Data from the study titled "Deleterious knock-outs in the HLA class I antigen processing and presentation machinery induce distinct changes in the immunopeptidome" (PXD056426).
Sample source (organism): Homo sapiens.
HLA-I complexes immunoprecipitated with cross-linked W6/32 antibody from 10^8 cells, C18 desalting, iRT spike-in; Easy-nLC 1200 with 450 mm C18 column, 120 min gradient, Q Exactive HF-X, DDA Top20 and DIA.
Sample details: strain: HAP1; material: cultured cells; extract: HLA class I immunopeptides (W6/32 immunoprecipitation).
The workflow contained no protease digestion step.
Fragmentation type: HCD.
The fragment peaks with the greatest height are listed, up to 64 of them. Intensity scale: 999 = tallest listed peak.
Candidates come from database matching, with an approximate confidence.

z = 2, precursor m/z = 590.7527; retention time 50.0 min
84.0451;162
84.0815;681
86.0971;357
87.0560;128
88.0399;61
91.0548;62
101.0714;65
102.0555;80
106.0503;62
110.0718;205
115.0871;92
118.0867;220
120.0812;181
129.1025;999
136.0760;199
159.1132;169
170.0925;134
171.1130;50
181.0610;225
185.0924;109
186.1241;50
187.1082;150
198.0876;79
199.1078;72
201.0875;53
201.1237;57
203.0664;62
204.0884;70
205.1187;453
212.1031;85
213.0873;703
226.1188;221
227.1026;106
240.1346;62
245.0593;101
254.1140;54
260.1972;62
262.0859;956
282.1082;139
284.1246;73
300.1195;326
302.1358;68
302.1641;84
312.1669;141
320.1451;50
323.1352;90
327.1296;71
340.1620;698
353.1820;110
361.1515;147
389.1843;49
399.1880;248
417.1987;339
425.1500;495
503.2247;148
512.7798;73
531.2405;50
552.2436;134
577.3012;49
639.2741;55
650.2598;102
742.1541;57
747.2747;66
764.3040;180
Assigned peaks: 118.0867 = y1+ +V, 205.1187 = y2+ +S, 320.1451 = y3+ +D, 417.1987 = y4+ +P, 531.2405 = y5+ +N, 262.0859 = b2+ +NM[Oxidation], 425.1500 = b3+ +Y, 650.2598 = b5+ +PQ, 764.3040 = b6+ +N, 187.1082 = y2-H2O+, 302.1358 = y3-H2O+, 399.1880 = y4-H2O+, 198.0876 = b2-CH4SO+, 245.0593 = b2-NH3+, 361.1515 = b3-CH4SO+, 747.2747 = b6-NH3+, 87.0560 = a1+, 282.1082 = int. PDS-H2O, 300.1195 = int. PDS, 327.1296 = int. NPD, 340.1620 = int. PQN, 389.1843 = int. YPQ, 503.2247 = int. YPQN, 552.2436 = int. PQNPD, 639.2741 = int. PQNPDS, 84.0451 = Imm-Q-NH3, 88.0399 = Imm-D, 101.0714 = Imm-Q, 136.0760 = Imm-Y
Interpretation: NM[Oxidation]YPQNPDSV - confident
Modified residues: oxidation on M2
Monoisotopic mass: 1179.4866 Da
Share of listed intensity explained: 51%
Bond coverage: 7 of 9
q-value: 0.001
Protein match: Signal transducer and activator of transcription 5B (STAT5B, P51692)
Organism: Homo sapiens
Order not fixed by the main ion series: N1-M2, P4-Q5